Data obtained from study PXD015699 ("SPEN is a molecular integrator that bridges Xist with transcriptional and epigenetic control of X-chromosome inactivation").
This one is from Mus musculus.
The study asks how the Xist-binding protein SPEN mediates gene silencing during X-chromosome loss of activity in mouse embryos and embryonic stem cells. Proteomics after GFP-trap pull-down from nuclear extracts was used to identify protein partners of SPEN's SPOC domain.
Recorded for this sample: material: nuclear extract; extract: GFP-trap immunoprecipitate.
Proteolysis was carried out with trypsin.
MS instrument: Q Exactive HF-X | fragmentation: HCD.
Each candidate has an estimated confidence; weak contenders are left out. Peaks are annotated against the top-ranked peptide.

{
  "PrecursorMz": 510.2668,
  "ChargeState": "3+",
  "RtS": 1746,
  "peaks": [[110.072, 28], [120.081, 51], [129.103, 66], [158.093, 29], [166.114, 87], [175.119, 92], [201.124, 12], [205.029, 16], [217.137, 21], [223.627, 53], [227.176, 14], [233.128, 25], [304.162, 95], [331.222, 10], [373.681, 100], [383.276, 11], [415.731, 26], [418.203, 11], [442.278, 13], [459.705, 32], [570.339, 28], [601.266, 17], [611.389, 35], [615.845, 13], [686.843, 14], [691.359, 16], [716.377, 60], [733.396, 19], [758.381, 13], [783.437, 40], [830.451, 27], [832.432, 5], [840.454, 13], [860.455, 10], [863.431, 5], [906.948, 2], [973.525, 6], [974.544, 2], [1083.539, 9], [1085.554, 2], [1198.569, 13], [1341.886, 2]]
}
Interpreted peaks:
175.119 → y1 +R
331.222 → y2 +R
166.114 → y2^2+
223.627 → y3^2+ +D
373.681 → y7^2+
459.705 → y9^2+ +GD
686.843 → y13^2+
383.276 → b3 +RLL
611.389 → b5 +ID
783.437 → b7 +GD
840.454 → b8 +G
1083.539 → b11 +AGD
1198.569 → b12 +D
158.093 → y1-NH3
601.266 → y5-NH3
227.176 → internal-LL
Best match: RLLIDGDGAGDDRR
Certainty: confident, 99%
Formula: C61H105N23O23 | Precursor mass error: +2.1 ppm | Backbone bonds with an ion: 8 of 13 | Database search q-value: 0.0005 | From protein: THO complex subunit 7 homolog (Thoc7, Q7TMY4) | Taxon: Mus musculus | Residues the ladder does not order: I4-D5, G6-D7, A9-D11